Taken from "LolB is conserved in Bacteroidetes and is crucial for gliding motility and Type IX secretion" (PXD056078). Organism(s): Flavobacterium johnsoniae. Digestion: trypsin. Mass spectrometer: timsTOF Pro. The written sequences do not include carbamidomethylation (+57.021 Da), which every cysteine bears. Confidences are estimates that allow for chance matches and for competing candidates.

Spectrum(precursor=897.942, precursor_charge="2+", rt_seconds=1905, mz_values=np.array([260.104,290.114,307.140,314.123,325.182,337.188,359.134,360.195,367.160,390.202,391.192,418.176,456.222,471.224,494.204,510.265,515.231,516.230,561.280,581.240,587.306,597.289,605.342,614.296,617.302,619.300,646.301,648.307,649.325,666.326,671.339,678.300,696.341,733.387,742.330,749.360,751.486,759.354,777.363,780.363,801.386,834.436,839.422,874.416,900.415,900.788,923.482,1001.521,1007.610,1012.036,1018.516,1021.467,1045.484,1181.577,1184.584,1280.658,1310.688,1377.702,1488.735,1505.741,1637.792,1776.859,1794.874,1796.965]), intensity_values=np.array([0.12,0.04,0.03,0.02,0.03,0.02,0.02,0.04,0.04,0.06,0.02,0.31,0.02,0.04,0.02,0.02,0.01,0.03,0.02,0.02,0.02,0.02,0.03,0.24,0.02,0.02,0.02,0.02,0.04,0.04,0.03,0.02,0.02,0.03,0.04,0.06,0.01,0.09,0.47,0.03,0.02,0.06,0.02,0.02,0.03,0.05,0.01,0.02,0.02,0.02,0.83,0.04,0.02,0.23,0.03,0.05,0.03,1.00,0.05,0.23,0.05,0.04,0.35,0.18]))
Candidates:
1) SAMQPVYPSTETLTNR 99%
Chemical formula: C76H123N21O27S | Calculated monoisotopic mass: 1793.8618 Da | Intensity explained: 75% | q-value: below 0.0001 | Order taken from the database: S1-M3, E11-L13, T14-R16
Annotated peaks: 290.114 b3; 360.195 PVY internal; 390.202 y3; 418.176 b4; 515.231 b5; 516.230 PSTET internal; 587.306 y5-NH3; 614.296 b6; 733.387 y6; 759.354 b7-H2O; 777.363 b7; 834.436 y7; 874.416 b8; 1018.516 y9; 1045.484 b10-NH3; 1181.577 y10; 1280.658 y11; 1377.702 y12; 1488.735 y13-NH3; 1505.741 y13; 1794.874 precursor